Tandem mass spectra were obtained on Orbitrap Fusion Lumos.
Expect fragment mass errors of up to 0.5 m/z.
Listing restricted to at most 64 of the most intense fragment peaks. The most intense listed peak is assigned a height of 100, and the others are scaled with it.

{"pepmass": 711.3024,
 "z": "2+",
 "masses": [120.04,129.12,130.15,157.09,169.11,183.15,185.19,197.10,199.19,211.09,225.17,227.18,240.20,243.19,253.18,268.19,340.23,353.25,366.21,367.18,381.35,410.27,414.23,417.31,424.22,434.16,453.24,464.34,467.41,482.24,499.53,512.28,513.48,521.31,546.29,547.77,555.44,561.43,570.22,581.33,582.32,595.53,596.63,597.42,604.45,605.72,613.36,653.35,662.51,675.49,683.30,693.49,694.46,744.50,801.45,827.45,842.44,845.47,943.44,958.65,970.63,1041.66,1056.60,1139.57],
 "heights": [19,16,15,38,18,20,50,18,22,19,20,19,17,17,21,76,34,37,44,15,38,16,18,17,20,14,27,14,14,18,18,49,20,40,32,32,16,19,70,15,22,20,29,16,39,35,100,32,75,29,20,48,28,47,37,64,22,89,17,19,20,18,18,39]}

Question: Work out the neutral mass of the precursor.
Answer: 1420.590 Da, the result of (m/z minus 1.00728) times 2.

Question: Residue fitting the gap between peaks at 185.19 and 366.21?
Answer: The residue matching the gap of 181.02 is threonine (T) with phosphorylation, residue mass 181.01.

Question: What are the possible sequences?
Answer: IAT[Phospho]LTS[Phospho]EEREL [confident, 99%]

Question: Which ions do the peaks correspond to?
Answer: y3 = 417.31, y4 = 546.29, y5 = 675.49, y6 = 842.44, y7 = 943.44, y8 = 1056.60, b2 = 185.19, b3 = 366.21, y2-H2O = 243.19, y6-H3PO4 = 744.50, y7-H3PO4 = 845.47, y8-H3PO4 = 958.65, y9-H3PO4 = 1139.57, b3-H3PO4 = 268.19, b4-H3PO4 = 381.35, b5-H3PO4 = 482.24, a2 = 157.09, parent-H3PO4²⁺ = 662.51, b3+i = 367.18

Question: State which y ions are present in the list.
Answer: y3, y4, y5, y6, y7 and y8.